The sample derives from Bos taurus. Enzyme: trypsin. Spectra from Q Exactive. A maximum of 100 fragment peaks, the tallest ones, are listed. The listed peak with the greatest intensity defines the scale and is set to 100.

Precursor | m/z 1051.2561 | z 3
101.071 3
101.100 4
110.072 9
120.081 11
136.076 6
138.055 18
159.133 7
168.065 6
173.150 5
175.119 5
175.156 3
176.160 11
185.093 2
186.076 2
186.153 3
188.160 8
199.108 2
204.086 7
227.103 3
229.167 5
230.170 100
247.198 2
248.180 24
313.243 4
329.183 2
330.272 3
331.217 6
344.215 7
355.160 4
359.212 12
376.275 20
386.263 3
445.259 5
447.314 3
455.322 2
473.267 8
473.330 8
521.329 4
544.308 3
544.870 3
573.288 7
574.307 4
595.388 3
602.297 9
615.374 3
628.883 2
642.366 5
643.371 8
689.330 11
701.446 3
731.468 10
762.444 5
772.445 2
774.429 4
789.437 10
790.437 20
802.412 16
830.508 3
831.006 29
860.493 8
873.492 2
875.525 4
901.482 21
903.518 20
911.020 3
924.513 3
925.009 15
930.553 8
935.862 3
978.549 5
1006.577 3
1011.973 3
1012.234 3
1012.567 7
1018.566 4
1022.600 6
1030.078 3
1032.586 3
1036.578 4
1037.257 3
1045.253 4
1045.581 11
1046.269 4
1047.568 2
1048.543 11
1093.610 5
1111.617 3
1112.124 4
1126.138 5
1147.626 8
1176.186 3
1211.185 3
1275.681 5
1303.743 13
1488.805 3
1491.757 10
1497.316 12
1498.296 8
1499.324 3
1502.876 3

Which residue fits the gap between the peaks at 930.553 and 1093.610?
The gap is 163.057, which matches tyrosine (Y), residue mass 163.063.

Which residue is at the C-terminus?
V, that is, valine.

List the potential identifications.
(tmt)-NEESLVFVQTDK(tmt)PIYK(tmt)PEQTV
Match confidence: 99%

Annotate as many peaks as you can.
101.071 (imm Q), 120.081 (imm F), 136.076 (imm Y), 230.170 (whole tag), 329.183 (y3-H2O), 344.215 (b1), 355.160 (internal PEQ), 445.259 (a2), 573.288 (y5), 574.307 (a3), 602.297 (b3), 643.371 (y9-H2O 2+), 689.330 (b4), 731.468 (internal K(tmt)PIY), 802.412 (b5), 831.006 (y10 2+), 873.492 (a6), 901.482 (b6), 925.009 (b12 2+), 930.553 (y6), 1030.078 (b14 2+), 1045.253 (precursor-H2O 3+), 1045.581 (precursor-NH3 3+), 1048.543 (b7), 1093.610 (y7), 1111.617 (b15 2+), 1112.124 (b15 2+ iso1), 1126.138 (y15 2+), 1147.626 (b8), 1275.681 (b9), 1303.743 (y9), 1491.757 (b11)

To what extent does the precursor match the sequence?
Error +1.4 ppm vs. calculated m/z 1051.2546.

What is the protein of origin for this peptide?
Alpha-2-macroglobulin (A2M, Q7SIH1), residues 124 to 144.